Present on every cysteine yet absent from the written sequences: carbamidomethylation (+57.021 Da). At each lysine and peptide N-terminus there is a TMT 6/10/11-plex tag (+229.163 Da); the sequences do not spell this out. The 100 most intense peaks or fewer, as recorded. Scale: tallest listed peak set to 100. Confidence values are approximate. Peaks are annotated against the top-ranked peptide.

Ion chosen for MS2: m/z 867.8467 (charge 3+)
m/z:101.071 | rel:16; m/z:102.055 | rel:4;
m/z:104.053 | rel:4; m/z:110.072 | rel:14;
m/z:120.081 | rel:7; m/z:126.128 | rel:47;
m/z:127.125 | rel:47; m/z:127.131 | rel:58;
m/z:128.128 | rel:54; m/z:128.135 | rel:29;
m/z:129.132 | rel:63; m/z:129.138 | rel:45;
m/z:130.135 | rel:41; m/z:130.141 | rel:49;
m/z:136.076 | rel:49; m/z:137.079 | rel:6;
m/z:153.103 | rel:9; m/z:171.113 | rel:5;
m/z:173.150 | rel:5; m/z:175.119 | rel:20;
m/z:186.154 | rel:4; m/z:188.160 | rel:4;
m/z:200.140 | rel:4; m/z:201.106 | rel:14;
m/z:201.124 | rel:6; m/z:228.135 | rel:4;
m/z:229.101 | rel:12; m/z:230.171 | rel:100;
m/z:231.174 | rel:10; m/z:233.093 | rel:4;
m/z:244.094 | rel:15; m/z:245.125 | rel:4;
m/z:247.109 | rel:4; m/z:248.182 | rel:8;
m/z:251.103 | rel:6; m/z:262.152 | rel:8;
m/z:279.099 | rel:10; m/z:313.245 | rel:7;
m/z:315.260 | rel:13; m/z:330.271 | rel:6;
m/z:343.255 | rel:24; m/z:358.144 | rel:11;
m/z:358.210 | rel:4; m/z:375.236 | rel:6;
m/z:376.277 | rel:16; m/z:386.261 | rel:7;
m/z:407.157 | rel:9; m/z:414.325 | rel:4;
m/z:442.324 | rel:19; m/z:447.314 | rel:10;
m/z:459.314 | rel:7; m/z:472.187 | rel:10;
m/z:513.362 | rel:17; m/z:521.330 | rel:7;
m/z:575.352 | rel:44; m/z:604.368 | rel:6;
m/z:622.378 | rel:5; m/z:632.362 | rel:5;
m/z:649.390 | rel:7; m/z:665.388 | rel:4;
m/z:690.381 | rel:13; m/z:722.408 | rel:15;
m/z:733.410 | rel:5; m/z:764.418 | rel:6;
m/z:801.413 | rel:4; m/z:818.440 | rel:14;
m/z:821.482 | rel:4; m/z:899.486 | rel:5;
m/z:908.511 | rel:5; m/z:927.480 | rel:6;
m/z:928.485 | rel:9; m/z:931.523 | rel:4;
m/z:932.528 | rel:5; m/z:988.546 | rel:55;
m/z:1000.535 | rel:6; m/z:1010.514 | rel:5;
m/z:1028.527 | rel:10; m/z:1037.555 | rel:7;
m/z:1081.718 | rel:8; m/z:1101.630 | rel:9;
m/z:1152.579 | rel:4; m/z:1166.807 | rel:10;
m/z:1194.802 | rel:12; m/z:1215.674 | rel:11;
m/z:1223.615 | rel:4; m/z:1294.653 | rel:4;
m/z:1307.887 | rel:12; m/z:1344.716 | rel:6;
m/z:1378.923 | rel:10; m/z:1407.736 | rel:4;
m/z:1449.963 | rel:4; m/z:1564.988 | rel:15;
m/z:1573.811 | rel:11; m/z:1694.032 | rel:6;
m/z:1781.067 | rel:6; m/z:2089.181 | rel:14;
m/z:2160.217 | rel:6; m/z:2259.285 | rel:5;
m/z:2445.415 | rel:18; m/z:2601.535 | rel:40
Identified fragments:
Imm-E	102.055
Imm-M	104.053
reporter	126.128
reporter	127.125
reporter	127.131
reporter	128.128
reporter	128.135
reporter	129.132
reporter	129.138
reporter	130.135
reporter	130.141
tag ion	230.171
tag ion M+1	231.174
a1	315.260
b1	343.255
y1	376.277
a2	414.325
b2	442.324
y2	447.314
b3	513.362
y4	665.388
y5	722.408
y6	821.482
y7	908.511
y8	1037.555
b7	1081.718
y9	1152.579
a8	1166.807
b8	1194.802
y10	1223.615
y11	1294.653
b9	1307.887
b10	1378.923
y12	1407.736
b11	1449.963
b12	1564.988
b13	1694.032
b14	1781.067
y17	2089.181
y18	2160.217
y19	2259.285
precursor	2601.535
Possible identities:
1. IVAPGKGILAADESVGSMAK (confident)
Formula: C107[13C]12H204N25[15N]3O33S
Precursor error: +0.1 ppm
Bonds covered: 15 of 19
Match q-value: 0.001
Protein: Fructose-bisphosphate aldolase C (ALDOC, P09972)
Protein's organism: Homo sapiens

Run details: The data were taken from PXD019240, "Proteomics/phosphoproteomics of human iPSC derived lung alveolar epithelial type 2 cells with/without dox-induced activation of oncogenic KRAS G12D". Sample from Homo sapiens. Sample details: strain: iPSC line with NKX2-1 GFP and SFTPC tdTomato reporters; material: iPSC-derived alveolar epithelial type 2 cells; genotype: doxycycline-inducible KRAS G12D in AAVS1; extract: whole proteome; tmt mix: doxycycline vs vehicle. Protein digestion was performed with trypsin. Instrument | Q Exactive HF-X. Fragment m/z values are singly charged equivalents where a charge could be assigned, and as recorded otherwise.